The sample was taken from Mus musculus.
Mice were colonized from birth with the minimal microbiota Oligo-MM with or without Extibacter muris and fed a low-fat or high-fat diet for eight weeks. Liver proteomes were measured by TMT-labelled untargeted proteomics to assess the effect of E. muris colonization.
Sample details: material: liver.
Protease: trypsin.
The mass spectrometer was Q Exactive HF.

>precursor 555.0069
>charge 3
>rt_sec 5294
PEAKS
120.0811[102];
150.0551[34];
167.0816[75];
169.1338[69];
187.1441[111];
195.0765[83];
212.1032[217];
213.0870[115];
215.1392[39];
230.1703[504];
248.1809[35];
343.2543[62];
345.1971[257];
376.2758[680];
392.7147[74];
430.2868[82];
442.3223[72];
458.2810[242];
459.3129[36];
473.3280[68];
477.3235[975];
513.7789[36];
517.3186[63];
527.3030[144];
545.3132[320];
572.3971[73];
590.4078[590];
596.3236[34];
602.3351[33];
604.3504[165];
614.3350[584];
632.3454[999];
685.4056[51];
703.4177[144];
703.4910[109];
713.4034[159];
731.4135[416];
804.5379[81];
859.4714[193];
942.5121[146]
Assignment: (+229.16)-DLSSVQTLLTK(+229.16)
Posterior probability: 99%
Next best: none close
Mods: a TMT 6/10/11-plex tag on the N-terminus and a TMT 6/10/11-plex tag on K11
Precursor error: +1.2 ppm
Source protein: Spectrin alpha chain, non-erythrocytic 1 (Sptan1, P16546)
Residues: 2007-2017
Taxon: Mus musculus
Observed mass: 1661.999 Da
Residues the ladder does not order: none
Identified fragments: 632.3454 -> b4; 477.3235 -> y2; 376.2758 -> y1; 590.4078 -> y3; 614.3350 -> b4-H2O; 230.1703 -> intact tag; 731.4135 -> b5; 545.3132 -> b3; 345.1971 -> b1; 458.2810 -> b2; 859.4714 -> b6; 604.3504 -> a4; 713.4034 -> b5-H2O; 942.5121 -> b7-H2O; 527.3030 -> b3-H2O; 703.4177 -> a5; 187.1441 -> int. TL-CO; 703.4910 -> y4; 430.2868 -> a2; 804.5379 -> y5; 572.3971 -> y3-H2O; 517.3186 -> a3; 215.1392 -> int. TL; 459.3129 -> y2-H2O